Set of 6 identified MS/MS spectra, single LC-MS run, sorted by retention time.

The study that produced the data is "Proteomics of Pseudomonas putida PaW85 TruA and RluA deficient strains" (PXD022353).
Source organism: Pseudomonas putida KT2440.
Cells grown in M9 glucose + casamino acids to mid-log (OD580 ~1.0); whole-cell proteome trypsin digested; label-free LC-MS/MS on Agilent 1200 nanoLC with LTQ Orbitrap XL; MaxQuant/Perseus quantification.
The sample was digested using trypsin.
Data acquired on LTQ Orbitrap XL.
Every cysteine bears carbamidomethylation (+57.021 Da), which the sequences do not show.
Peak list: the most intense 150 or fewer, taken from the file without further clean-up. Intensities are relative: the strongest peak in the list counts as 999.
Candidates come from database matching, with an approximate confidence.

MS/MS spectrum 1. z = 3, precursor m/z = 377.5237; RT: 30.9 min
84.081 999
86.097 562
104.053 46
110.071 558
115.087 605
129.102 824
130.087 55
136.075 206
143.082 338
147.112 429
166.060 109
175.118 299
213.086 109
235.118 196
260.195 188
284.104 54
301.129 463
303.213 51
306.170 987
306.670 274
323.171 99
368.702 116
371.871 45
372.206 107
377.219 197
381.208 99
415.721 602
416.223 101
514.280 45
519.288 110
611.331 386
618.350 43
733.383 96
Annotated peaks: 175.118 = y1 +R, 519.288 = y4 +SKE, 618.350 = y5 +V, 733.383 = y6 +D, 415.721 = y7^2 +P, 323.171 = y8^3 +H, 301.129 = b2 +YH, 84.081 = imm K-17, 110.071 = imm H, 136.075 = imm Y, 416.223 = y7^2+i
Plausible peptides: {"YHPDVSKER": 0.99}
Molecular formula: C49H75N15O16 | Taxon: Pseudomonas putida

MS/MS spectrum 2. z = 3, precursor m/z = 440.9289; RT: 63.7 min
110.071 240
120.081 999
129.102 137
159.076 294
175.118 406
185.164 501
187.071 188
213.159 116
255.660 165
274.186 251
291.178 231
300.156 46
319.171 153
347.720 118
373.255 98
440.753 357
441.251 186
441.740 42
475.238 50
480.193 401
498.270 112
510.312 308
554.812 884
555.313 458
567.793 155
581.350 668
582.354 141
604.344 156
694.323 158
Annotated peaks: 175.118 = y1 +R, 274.186 = y2 +V, 498.270 = y8^2, 554.812 = y9^2 +L, 604.344 = y10^2 +V, 213.159 = b2 +LV, 185.164 = a2, 300.156 = internal-VAE, 110.071 = imm H, 555.313 = y9^2+i
Plausible peptides: {"LVLVAERHEVR": 0.99}
Molecular formula: C58H101N19O16 | Taxon: Pseudomonas putida

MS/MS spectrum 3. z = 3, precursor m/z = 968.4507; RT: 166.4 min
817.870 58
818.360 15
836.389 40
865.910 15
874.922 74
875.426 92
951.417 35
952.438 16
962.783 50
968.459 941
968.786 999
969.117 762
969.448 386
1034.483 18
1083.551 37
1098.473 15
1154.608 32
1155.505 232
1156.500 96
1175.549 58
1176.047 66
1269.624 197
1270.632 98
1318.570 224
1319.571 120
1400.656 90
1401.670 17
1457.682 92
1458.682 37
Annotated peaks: 836.389 = y8, 951.417 = y9 +D, 1098.473 = y10 +F, 1155.505 = y11 +G, 1318.570 = y12 +Y, 817.870 = y15^2 +MGK, 1083.551 = b10, 1269.624 = b12 +AD, 1400.656 = b13 +M, 1457.682 = b14 +G, 874.922 = b16^2 +KY, 1034.483 = b19^2 +GFD, 865.910 = b16-18^2, 962.783 = prec-17^3, 875.426 = b16^2+i, 1156.500 = y11+i, 1270.632 = b12+i, 1319.571 = y12+i, 1401.670 = b13+i, 1458.682 = b14+i
Plausible peptides: {"GSIPVRNDMLADMGKYGFDACAQTSAK": 0.90}
Molecular formula: C122H195N35O41S3 | Taxon: Pseudomonas putida

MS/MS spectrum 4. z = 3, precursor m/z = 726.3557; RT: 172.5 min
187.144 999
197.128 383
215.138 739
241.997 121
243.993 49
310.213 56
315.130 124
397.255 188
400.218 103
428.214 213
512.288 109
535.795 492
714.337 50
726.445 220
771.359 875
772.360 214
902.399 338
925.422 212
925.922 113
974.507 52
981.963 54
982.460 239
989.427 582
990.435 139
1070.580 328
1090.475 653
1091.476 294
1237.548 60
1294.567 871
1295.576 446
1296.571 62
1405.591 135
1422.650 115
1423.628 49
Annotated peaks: 397.255 = y3 +HIK, 512.288 = y4 +D, 714.337 = y6 +SD, 771.359 = y7 +G, 902.399 = y8 +M, 989.427 = y9 +S, 1090.475 = y10 +T, 1237.548 = y11 +F, 1294.567 = y12 +G, 925.422 = y18^2, 981.963 = y19^2 +L, 215.138 = b2 +IT, 1405.591 = y13-17, 197.128 = b2-18, 310.213 = b3-18, 187.144 = a2, 315.130 = internal-GGAE, 428.214 = internal-ELQG, 772.360 = y7+i, 925.922 = y18^2+i, 990.435 = y9+i, 1091.476 = y10+i, 1295.576 = y12+i, 1296.571 = y12+2i
Plausible peptides: {"ITLGGAELQGFTSMGSDDHIK": 0.99}
Molecular formula: C93H149N25O33S | Taxon: Pseudomonas putida

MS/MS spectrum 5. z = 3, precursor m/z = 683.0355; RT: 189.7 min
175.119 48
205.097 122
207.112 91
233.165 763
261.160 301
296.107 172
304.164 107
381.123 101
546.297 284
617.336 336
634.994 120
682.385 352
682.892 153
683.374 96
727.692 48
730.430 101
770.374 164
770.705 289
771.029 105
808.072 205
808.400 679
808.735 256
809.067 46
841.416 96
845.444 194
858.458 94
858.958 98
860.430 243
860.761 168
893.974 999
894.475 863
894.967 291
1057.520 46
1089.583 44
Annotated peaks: 175.119 = y1 +R, 546.297 = y5, 617.336 = y6 +A, 730.430 = y7 +L, 845.444 = y8 +D, 858.458 = y17^2, 893.974 = y18^2 +A, 261.160 = b2 +FL, 1089.583 = b11, 233.165 = a2, 858.958 = y17^2+i, 894.475 = y18^2+i
Plausible peptides: {"FLAGGDRTSLALDLANLSGR": 0.90}
Molecular formula: C88H147N27O29 | Taxon: Pseudomonas putida

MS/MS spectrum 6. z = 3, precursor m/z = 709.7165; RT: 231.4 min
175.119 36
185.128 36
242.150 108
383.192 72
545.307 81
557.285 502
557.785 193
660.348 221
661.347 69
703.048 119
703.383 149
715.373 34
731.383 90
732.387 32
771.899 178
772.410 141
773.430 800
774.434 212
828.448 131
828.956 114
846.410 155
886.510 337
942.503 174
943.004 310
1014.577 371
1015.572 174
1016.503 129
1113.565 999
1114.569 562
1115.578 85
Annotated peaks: 175.119 = y1 +R, 545.307 = y4 +LEQ, 731.383 = y5 +W, 846.410 = y6 +D, 1016.503 = y8 +GL, 1113.565 = y9 +P, 557.285 = y9^2, 660.348 = b6, 773.430 = b7 +L, 886.510 = b8 +L, 1014.577 = b9 +Q, 185.128 = internal-IA, 242.150 = internal-LQ, 383.192 = internal-PGLD, 557.785 = y9^2+i, 661.347 = b6+i, 732.387 = y5+i, 774.434 = b7+i, 1015.572 = b9+i, 1114.569 = y9+i, 1115.578 = y9+2i
Plausible peptides: {"FRGDIALLQPGLDWLEQR": 0.99}
Molecular formula: C97H151N27O27 | Taxon: Pseudomonas putida